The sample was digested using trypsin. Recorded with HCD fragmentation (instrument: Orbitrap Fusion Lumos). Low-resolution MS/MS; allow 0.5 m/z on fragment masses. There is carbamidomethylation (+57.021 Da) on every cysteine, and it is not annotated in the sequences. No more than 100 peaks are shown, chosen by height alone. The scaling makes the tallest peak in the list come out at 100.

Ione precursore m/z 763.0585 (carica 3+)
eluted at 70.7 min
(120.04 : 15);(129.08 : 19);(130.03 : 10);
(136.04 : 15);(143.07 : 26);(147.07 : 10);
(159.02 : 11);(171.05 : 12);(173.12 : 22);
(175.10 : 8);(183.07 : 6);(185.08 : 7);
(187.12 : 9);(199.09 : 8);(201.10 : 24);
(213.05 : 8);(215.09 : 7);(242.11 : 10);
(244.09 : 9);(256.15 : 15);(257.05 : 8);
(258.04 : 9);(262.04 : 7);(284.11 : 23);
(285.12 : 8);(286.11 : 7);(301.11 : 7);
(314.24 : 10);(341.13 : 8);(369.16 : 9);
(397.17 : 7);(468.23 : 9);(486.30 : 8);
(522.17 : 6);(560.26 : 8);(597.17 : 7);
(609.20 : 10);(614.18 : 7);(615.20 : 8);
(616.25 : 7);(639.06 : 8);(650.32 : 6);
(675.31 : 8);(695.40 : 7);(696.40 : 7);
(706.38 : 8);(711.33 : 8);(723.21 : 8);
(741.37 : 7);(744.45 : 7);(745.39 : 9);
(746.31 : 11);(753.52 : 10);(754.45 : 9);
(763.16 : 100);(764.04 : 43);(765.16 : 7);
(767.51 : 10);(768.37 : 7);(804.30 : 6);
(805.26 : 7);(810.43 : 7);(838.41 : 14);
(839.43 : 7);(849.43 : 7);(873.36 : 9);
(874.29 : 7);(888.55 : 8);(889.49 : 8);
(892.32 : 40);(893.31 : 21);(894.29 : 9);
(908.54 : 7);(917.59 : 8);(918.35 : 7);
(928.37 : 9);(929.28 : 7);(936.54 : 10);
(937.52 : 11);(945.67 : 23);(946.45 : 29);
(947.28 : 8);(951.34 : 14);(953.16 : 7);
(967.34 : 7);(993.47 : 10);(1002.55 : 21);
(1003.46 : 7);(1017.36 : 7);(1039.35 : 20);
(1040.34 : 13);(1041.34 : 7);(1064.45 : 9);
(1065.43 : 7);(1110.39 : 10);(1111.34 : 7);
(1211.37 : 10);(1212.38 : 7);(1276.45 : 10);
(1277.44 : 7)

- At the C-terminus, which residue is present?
  Residue: lysine (K).

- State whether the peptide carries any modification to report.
  Negative.

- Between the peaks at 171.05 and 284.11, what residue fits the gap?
  The gap comes to 113.06. The residue that fits is leucine or isoleucine (L/I), residue mass 113.08.

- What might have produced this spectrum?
  #1 IGIIGGTGIDNPDIFEDRQEK (prob. 99%)

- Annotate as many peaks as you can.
  143.07 = a(2) | 945.67 = y(17)^2 | 284.11 = b(3) | 1002.55 = y(18)^2 | 129.08 = y(1)-18 | 256.15 = a(3) | 120.04 = F immonium | 838.41 = y(14)^2 | 951.34 = y(7) | 171.05 = b(2) | 1276.45 = y(10) | 147.07 = y(1) | 753.52 = y(12)^2 | 993.47 = b(11)-18 or y(18)-18^2 | 1064.45 = y(8) | 258.04 = y(2)-18 | 917.59 = y(16)^2 | 675.31 = y(5) | 560.26 = y(4) | 639.06 = y(10)^2 | 1277.44 = y(10)+i | 397.17 = b(4) | 1065.43 = y(8)+i | 804.30 = y(6)

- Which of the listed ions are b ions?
  b2, b3 and b4.

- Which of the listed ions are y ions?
  y1, y4, y5, y6, y7, y8, y10, y12, y14, y16, y17 and y18.

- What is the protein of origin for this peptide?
  S-methyl-5'-thioadenosine phosphorylase (A0A913YCX1), residues 25 to 45 (shared; other genes: 1).